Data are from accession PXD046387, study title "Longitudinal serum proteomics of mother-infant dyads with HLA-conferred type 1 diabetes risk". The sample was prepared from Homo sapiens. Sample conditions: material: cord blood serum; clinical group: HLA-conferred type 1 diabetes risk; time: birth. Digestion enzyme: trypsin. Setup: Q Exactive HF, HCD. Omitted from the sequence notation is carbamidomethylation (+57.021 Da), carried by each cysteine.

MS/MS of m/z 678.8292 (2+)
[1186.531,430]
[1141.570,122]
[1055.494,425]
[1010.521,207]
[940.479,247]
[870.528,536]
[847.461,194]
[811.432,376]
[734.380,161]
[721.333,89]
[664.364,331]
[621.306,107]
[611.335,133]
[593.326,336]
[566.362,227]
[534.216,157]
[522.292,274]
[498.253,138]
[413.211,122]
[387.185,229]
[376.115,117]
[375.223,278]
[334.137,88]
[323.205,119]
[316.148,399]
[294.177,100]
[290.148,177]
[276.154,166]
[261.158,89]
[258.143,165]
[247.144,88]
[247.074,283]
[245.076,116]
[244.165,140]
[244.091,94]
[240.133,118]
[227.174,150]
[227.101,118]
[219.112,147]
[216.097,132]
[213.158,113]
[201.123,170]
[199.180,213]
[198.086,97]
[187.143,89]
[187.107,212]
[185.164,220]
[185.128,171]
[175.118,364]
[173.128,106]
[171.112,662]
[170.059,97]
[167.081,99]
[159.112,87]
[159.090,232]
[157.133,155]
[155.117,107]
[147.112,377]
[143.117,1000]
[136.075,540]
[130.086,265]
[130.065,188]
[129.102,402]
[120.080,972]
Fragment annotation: none
Peptide: none found